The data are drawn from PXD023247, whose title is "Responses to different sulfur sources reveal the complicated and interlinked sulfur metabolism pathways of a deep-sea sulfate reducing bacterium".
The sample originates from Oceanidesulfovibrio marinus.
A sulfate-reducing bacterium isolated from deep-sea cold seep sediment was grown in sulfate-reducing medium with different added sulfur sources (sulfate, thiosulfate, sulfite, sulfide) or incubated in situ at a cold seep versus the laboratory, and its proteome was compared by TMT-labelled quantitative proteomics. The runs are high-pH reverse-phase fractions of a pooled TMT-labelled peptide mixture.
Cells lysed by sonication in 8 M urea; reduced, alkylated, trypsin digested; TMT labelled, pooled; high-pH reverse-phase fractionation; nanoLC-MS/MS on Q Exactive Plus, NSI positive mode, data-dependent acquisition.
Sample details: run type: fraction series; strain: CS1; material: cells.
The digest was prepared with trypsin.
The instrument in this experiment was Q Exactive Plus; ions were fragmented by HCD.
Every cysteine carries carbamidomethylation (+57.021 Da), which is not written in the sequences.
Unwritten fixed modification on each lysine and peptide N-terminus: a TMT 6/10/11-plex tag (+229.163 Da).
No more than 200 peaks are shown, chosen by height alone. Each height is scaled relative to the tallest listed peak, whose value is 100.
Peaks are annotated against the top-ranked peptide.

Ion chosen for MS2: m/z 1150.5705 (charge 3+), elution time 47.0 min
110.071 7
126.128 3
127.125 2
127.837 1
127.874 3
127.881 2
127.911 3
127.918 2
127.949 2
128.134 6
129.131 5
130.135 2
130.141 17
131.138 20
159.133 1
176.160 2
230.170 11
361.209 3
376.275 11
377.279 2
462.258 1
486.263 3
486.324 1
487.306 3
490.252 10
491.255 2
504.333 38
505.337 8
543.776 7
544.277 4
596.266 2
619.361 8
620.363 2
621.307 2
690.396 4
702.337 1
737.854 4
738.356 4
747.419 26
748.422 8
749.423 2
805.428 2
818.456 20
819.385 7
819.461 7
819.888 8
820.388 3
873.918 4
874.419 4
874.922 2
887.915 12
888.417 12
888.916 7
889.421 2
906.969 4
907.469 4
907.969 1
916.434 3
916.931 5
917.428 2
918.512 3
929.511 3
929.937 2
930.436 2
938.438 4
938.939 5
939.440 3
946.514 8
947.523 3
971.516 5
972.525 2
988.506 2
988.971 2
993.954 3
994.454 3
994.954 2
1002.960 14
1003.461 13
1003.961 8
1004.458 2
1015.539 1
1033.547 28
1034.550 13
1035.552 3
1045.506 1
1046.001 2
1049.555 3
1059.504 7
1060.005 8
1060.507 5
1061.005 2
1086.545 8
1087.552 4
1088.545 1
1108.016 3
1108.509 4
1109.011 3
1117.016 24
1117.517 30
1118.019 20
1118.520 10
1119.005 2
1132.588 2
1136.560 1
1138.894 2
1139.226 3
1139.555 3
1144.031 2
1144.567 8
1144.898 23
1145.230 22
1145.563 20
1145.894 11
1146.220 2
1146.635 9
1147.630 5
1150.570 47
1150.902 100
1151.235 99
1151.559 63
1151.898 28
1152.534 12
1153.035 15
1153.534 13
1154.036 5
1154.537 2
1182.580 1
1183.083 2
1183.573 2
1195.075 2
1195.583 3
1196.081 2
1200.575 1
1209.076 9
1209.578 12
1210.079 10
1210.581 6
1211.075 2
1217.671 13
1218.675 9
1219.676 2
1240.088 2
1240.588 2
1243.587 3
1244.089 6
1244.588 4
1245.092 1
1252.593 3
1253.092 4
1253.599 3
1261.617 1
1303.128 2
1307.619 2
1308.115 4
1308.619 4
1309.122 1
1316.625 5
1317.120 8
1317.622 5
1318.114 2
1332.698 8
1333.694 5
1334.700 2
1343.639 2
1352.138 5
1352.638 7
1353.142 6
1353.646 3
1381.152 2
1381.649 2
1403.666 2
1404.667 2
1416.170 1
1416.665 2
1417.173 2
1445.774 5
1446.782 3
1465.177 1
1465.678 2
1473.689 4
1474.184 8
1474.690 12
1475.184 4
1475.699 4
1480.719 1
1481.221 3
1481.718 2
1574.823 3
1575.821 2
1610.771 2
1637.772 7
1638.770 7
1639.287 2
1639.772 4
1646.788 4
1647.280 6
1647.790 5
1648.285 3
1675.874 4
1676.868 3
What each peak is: 376.28 y1, 504.33 y2, 619.36 y3, 690.40 y4, 747.42 y5, 818.46 y6, 946.51 y7, 1033.55 y8, 1146.64 y9, 1217.67 y10, 1332.70 y11, 1445.77 y12, 1574.82 y13, 1675.87 y14, 906.97 y15 2+, 988.51 y16 2+, 1182.58 y19 2+, 1240.09 y20 2+, 1480.72 y24 2+, 361.21 b1, 490.25 b2, 971.52 b6, 486.26 b6 2+, 1086.55 b7, 543.78 b7 2+, 1403.67 b9, 702.34 b9 2+, 737.85 b10 2+, 1637.77 b11, 819.39 b11 2+, 887.92 b12 2+, 938.44 b13 2+, 1002.96 b14 2+, 1059.50 b15 2+, 1117.02 b16 2+, 1152.53 b17 2+, 1209.08 b18 2+, 1252.59 b19 2+, 1316.63 b20 2+, 1352.14 b21 2+, 1416.17 b23 2+, 1473.69 b24 2+, 486.32 y2-H2O, 487.31 y2-NH3, 1015.54 y8-H2O, 993.95 b14-H2O 2+, 1108.02 b16-H2O 2+, 1144.03 b17-NH3 2+, 1243.59 b19-H2O 2+, 1244.09 b19-NH3 2+, 1307.62 b20-H2O 2+, 1343.64 b21-NH3 2+, 1465.18 b24-NH3 2+, 462.26 a2, 1144.57 p-H2O 3+, 1144.90 p-NH3 3+, 1150.57 p 3+, 110.07 H immonium, 230.17 whole tag, 126.13 tag reporter, 127.13 tag reporter, 128.13 tag reporter, 129.13 tag reporter, 130.14 tag reporter, 130.14 tag reporter, 131.14 tag reporter, 377.28 y1 isotope, 491.26 b2 isotope, 505.34 y2 isotope, 544.28 b7 2+ isotope, 620.36 y3 isotope, 738.36 b10 2+ isotope, 748.42 y5 isotope, 749.42 y5 2nd isotope, 819.46 y6 isotope, 819.89 b11 2+ isotope, 820.39 b11 2+ 2nd isotope, 888.42 b12 2+ isotope, 888.92 b12 2+ 2nd isotope, 889.42 b12 2+ 3rd isotope, 907.47 y15 2+ isotope, 907.97 y15 2+ 2nd isotope, 938.94 b13 2+ isotope, 939.44 b13 2+ 2nd isotope, 947.52 y7 isotope, 972.53 b6 isotope, 994.45 b14-H2O 2+ isotope, 994.95 b14-H2O 2+ 2nd isotope, 1003.46 b14 2+ isotope, 1003.96 b14 2+ 2nd isotope, 1004.46 b14 2+ 3rd isotope, 1034.55 y8 isotope, 1035.55 y8 2nd isotope, 1060.01 b15 2+ isotope, 1060.51 b15 2+ 2nd isotope, 1061.01 b15 2+ 3rd isotope, 1087.55 b7 isotope, 1108.51 b16-H2O 2+ isotope, 1109.01 b16-H2O 2+ 2nd isotope, 1117.52 b16 2+ isotope, 1118.02 b16 2+ 2nd isotope, 1118.52 b16 2+ 3rd isotope, 1145.23 p-NH3 3+ isotope, 1145.56 p-NH3 3+ 2nd isotope, 1145.89 p-NH3 3+ 3rd isotope, 1147.63 y9 isotope, 1150.90 p 3+ isotope, 1151.24 p 3+ 2nd isotope, 1151.56 p 3+ 3rd isotope, 1153.04 b17 2+ isotope, 1153.53 b17 2+ 2nd isotope, 1154.04 b17 2+ 3rd isotope, 1183.08 y19 2+ isotope, 1209.58 b18 2+ isotope, 1210.08 b18 2+ 2nd isotope, 1210.58 b18 2+ 3rd isotope, 1218.68 y10 isotope, 1219.68 y10 2nd isotope, 1240.59 y20 2+ isotope, 1244.59 b19-NH3 2+ isotope, 1245.09 b19-NH3 2+ 2nd isotope, 1253.09 b19 2+ isotope, 1253.60 b19 2+ 2nd isotope, 1308.12 b20-H2O 2+ isotope, 1308.62 b20-H2O 2+ 2nd isotope, 1309.12 b20-H2O 2+ 3rd isotope, 1317.12 b20 2+ isotope, 1317.62 b20 2+ 2nd isotope, 1318.11 b20 2+ 3rd isotope, 1333.69 y11 isotope, 1334.70 y11 2nd isotope, 1352.64 b21 2+ isotope, 1353.14 b21 2+ 2nd isotope, 1353.65 b21 2+ 3rd isotope, 1404.67 b9 isotope, 1416.67 b23 2+ isotope, 1417.17 b23 2+ 2nd isotope, 1446.78 y12 isotope, 1465.68 b24-NH3 2+ isotope, 1474.18 b24 2+ isotope, 1474.69 b24 2+ 2nd isotope, 1475.18 b24 2+ 3rd isotope, 1481.22 y24 2+ isotope, 1481.72 y24 2+ 2nd isotope, 1575.82 y13 isotope, 1638.77 b11 isotope, 1639.77 b11 2nd isotope, 1676.87 y14 isotope
Rank 1: MEPLRDDMWAYHTELDALSQAGADQK
Estimated probability: 0.99
Other candidates: none found
Modified residues: only the fixed ones; Formula: C144[13C]8H235N37[15N]2O48S2; Calculated monoisotopic mass: 3448.6797 Da; Bonds covered: 21 of 25; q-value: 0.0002; Precursor neutral mass: 3448.690 Da; Stretches of unproven order: P3-D6, M8-W9